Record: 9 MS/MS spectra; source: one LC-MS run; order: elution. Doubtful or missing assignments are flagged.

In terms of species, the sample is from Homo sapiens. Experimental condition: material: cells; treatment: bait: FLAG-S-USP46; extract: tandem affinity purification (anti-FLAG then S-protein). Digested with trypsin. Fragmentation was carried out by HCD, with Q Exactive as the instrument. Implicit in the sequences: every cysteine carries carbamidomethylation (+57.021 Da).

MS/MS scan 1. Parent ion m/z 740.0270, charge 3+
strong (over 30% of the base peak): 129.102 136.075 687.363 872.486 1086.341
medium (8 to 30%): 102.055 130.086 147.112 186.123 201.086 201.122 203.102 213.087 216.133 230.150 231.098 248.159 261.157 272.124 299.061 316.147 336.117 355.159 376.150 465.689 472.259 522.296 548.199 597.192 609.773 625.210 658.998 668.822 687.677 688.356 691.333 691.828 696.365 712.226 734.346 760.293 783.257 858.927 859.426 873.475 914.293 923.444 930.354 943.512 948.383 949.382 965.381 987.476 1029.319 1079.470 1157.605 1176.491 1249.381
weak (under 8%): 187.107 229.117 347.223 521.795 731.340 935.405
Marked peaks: y1 +K (147.11), y2 +T (248.16), y3 +V (347.22), y6 +PNE (687.36), y8 +GK (872.49), y9 +A (943.51), y9++ (472.26), y10++ +V (521.80), y11 +D (1157.61), y16++ (858.93), y17++ +E (923.44), y19+++ +SK (687.68), b6 (760.29), b8 +TS (948.38), b10 +ID (1176.49), y1-H2O (129.10), y1-NH3 (130.09), y2-H2O (230.15), b3-H2O (355.16), b8-H2O (930.35), b8-H2O++ (465.69), p-NH3+++ (734.35), internal-SID (316.15), immonium E (102.06), y10++ iso1 (522.30), y16++ iso1 (859.43)
Interpretation: [Formyl]-ESKEEETSIDVAGKPNEVTK, likely, 80%; else ES[Formyl]KEEETSIDVAGKPNEVTK, unlikely, 5%; else another sequence or form, unlikely, 15%
The site of the modification is ambiguous.

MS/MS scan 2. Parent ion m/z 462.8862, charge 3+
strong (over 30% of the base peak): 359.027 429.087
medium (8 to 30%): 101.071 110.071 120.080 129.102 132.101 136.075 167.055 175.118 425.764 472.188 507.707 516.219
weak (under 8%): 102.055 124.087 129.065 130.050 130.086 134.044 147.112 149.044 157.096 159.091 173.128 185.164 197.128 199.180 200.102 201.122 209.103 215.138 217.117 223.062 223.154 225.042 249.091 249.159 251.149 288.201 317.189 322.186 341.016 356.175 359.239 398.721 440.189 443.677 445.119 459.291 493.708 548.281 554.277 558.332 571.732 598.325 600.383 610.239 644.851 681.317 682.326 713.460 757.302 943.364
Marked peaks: y1 +L (132.10), b2 +M[Oxidation]T (249.09), b5 +SHH (610.24), b6 +F (757.30), b7++ +E (443.68), b8 +G (943.36), b8++ (472.19), b9++ +A (507.71), b10++ +Q (571.73), immonium Q (101.07), immonium E (102.06), immonium H (110.07), immonium F (120.08)
Interpretation: M[Oxidation]TSHHFEGAQIL, confident, 99%
Mass error: -2.2 ppm | Cleavages seen: 8 of 11 | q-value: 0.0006

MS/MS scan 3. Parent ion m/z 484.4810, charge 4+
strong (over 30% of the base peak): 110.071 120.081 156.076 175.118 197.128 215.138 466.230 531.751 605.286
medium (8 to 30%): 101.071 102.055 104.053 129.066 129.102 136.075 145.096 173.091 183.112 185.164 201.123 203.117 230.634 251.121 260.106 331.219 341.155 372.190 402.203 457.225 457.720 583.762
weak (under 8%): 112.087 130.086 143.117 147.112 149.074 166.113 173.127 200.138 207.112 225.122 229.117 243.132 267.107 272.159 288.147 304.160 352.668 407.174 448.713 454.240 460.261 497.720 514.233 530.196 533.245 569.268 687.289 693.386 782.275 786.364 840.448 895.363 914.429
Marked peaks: y1 +H (156.08), y3 +GQ (341.16), y4 +L (454.24), y5 +D (569.27), b2 +TA (173.09), b3 +V (272.16), b10++ (583.76), y2-NH3 (267.11), a2 (145.10), internal-HNYD (530.20), immonium Q (101.07), immonium H (110.07), immonium Y (136.08)
Interpretation: TAVIDHHNYDISDLGQH, probable, 90%
Mass error: +1.6 ppm | Cleavages seen: 7 of 16 | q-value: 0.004

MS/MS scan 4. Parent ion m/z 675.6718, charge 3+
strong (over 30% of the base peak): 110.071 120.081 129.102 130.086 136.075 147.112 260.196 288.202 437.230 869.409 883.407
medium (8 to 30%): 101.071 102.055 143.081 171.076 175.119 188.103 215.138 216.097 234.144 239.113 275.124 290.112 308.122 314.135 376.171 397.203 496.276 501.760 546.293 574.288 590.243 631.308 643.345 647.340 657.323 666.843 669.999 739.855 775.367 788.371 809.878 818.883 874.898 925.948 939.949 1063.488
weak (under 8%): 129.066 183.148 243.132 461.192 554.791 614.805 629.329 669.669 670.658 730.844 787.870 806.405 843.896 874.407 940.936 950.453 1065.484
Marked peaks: y1 +K (147.11), y2 +L (260.20), b8++ (501.76), b10++ +PE (614.81), b12++ +YS (739.86), b13++ +A (775.37), b14++ +S (818.88), b15++ +Q[Deamidated] (883.41), b16++ +L (939.95), y1-H2O (129.10), y1-NH3 (130.09), y15-NH3++ (869.41), b12-H2O++ (730.84), b14-H2O++ (809.88), b15-H2O++ (874.41), b15-NH3++ (874.90), p-H2O+++ (669.67), p-NH3+++ (670.00), internal-EL-CO (215.14), internal-EL (243.13), immonium E (102.06), immonium F (120.08), immonium Y (136.08)
Interpretation: NREELGFRPEYSASQ[Deamidated]LK, probable, 90%
Mass error: -1.4 ppm | Cleavages seen: 7 of 16 | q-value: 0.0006

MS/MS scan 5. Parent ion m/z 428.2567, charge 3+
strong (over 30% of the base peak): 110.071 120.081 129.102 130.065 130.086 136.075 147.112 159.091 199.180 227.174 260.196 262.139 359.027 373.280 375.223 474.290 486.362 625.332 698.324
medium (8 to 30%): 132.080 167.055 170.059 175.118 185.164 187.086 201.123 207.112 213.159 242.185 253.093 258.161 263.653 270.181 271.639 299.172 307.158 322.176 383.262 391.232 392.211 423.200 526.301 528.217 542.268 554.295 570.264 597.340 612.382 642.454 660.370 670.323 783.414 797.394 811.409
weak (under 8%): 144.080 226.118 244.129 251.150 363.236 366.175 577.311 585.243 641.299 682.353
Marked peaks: y1 +K (147.11), y2 +I (260.20), y3 +L (373.28), y4 +I (486.36), y6 +GV (642.45), b3 +LDH (366.18), b4 +G (423.20), b5 +F (570.26), b6 +A (641.30), b7 +G (698.32), b8 +V (797.39), y1-H2O (129.10), y1-NH3 (130.09), y2-H2O (242.19), a2 (201.12), a5 (542.27), internal-GVI (270.18), internal-GVIL (383.26), immonium H (110.07), immonium F (120.08)
Interpretation: LDHGFAGVILIK, confident, 99%
Mass error: +2.9 ppm | Cleavages seen: 9 of 11 | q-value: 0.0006

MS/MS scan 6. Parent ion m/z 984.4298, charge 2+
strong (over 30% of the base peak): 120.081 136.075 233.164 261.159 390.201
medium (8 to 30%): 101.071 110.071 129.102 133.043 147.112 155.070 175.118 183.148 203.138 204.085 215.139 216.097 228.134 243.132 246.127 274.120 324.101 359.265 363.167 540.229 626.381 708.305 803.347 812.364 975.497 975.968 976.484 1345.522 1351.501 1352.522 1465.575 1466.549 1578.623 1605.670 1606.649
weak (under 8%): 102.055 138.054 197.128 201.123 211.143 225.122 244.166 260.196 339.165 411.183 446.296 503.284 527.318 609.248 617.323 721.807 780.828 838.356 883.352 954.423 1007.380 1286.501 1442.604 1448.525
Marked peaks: y2 +LA (203.14), y3 +C (363.17), y8 (1007.38), y11 +SEQ (1351.50), y12 +N (1465.58), y13 +L (1578.62), b2 +FL (261.16), b3 +E (390.20), b4 +L (503.28), b5 +N (617.32), b12 (1442.60), b12++ (721.81), b13 +Y (1605.67), b13++ (803.35), b14++ +C (883.35), y12-NH3 (1448.53), y13-H2O++ (780.83), a2 (233.16), internal-LE-CO (215.14), internal-LE-H2O (225.12), internal-LN (228.13), internal-LE (243.13), internal-CL-CO (246.13), internal-CL (274.12), internal-YC (324.10), immonium Q (101.07), immonium E (102.06), immonium H (110.07), immonium F (120.08), immonium C(cam) (133.04), immonium Y (136.08)
Interpretation: FLELNSEQNHDDYCLA, confident, 99%
Mass error: +4.2 ppm | Cleavages seen: 8 of 15 | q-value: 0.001

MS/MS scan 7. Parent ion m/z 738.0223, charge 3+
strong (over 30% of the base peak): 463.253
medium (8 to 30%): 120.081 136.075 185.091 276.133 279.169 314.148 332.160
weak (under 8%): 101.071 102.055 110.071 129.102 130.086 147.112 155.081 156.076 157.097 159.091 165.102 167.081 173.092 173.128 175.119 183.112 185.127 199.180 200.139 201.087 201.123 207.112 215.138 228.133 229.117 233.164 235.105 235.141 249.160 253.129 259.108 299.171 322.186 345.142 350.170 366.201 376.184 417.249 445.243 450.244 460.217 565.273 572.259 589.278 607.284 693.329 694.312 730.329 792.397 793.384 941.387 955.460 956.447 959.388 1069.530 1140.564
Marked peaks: y1 +R (175.12), y2 +F (322.19), y3 +Q (450.24), y4 +N[Deamidated] (565.27), y5 +E (694.31), y6 +V (793.38), y7 +Y (956.45), y8 +L (1069.53), y9 +A (1140.56), b2 +EA (201.09), b4 +GS (345.14), b11++ (572.26), b9-H2O (941.39), a1 (102.06), a2 (173.09), internal-NLA (299.17), immonium Q (101.07), immonium F (120.08), immonium Y (136.08)
Interpretation: EAGSQKDENLALYVEN[Deamidated]QFR, probable, 90%; else EAGSQKDENLALYVENQ[Deamidated]FR, unlikely, 5%
The site of the modification is ambiguous.
Mass error: +0.3 ppm | Cleavages seen: 11 of 18 | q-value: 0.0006

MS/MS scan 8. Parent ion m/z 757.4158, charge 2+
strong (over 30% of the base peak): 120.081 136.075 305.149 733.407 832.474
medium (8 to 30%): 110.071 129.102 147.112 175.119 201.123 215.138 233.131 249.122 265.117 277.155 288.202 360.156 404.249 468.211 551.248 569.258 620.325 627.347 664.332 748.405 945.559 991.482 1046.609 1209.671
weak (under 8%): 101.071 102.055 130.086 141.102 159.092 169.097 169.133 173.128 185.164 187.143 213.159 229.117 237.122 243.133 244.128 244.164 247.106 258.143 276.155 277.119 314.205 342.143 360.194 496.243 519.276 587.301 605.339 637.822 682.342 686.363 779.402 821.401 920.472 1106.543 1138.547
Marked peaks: y1 +K (147.11), y2 +E (276.16), y3 +K (404.25), y4 +D (519.28), y5 +T (620.33), y6 +I (733.41), y7 +V (832.47), y8 +L (945.56), y9 +T (1046.61), y10 +Y (1209.67), y10++ (605.34), b2 +[Formyl]-YL (305.15), b3 +Y (468.21), b4 +T (569.26), b5 +L (682.34), y1-H2O (129.10), y1-NH3 (130.09), y2-H2O (258.14), b4-H2O (551.25), b5-H2O (664.33), a2 (277.16), p-H2O++ (748.41), internal-LV-CO (185.16), internal-TL-CO (187.14), internal-LV (213.16), internal-TL (215.14), internal-YT-CO (237.12), internal-DK (244.13), internal-YT-H2O (247.11), internal-YT (265.12), internal-TLV (314.21), immonium E (102.06), immonium Y (136.08)
Interpretation: [Formyl]-YLYTLVITDKEK, probable, 90%
Mass error: +6.3 ppm | Cleavages seen: 10 of 11 | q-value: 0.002

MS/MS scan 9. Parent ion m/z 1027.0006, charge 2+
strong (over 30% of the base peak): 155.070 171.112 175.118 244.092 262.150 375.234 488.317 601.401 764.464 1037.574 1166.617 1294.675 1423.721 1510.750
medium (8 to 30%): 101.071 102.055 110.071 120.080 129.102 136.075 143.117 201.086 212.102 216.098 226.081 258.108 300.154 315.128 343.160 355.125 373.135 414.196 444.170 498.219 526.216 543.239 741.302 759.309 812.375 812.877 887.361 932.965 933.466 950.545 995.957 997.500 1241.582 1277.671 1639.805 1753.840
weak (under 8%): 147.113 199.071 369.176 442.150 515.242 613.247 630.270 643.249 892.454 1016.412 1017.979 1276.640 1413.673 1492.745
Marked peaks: y1 +R (175.12), y2 +S (262.15), y3 +L (375.23), y4 +L (488.32), y5 +L (601.40), y6 +Y (764.46), y7 +W (950.55), y8 +S (1037.57), y9 +E (1166.62), y10 +Q (1294.68), y11 +E (1423.72), y12 +S (1510.75), y13 +E (1639.81), y14 +N (1753.84), b2 +VA (171.11), b3 +E (300.15), b4 +N (414.20), b5 +E (543.24), b6 +S (630.27), b7 +E (759.31), b9 +QE (1016.41), y12-H2O (1492.75), b5-NH3 (526.22), b6-NH3 (613.25), b7-H2O (741.30), a2 (143.12), a5 (515.24), p-H2O++ (1017.98), internal-AE (201.09), internal-EN-CO (216.10), internal-EN-H2O (226.08), internal-EN (244.09), internal-EQ (258.11), internal-AEN (315.13), internal-ENE-H2O (355.13), internal-ENE (373.14), internal-AENE (444.17), immonium Q (101.07), immonium E (102.06), immonium Y (136.08)
Interpretation: VAENESEQESWYLLLSR, confident, 99%
Mass error: +3.2 ppm | Cleavages seen: 15 of 16 | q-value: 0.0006